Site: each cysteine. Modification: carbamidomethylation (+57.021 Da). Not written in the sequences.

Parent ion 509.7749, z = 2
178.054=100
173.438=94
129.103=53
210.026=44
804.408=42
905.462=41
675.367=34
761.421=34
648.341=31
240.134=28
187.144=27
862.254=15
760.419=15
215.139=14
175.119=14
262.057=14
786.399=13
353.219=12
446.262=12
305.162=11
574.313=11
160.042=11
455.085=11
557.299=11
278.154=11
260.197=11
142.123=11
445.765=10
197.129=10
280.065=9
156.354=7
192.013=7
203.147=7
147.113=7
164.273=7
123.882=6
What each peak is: 129.103 -> y1-H2O, 147.113 -> y1, 187.144 -> a2, 197.129 -> b2-H2O, 215.139 -> b2, 260.197 -> y2, 446.262 -> y4, 557.299 -> y5-NH3, 574.313 -> y5, 675.367 -> y6, 786.399 -> y7-H2O, 804.408 -> y7, 905.462 -> y8
Interpretation: LTETQGELK
Probability correct: 0.99
Calculated mass: 1017.5342 Da; Intensity explained: 36%; Bonds covered: 7 of 8; Neutral mass: 1017.535 Da; Stretches of unproven order: G6-E7

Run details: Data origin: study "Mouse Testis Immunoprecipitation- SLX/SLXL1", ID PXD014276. This sample is of Mus musculus origin. The sample: material: testis lysate; treatment: SLX/SLXL1 antibody immunoprecipitation. Enzymatic digestion was performed using trypsin. Fragmentation | HCD.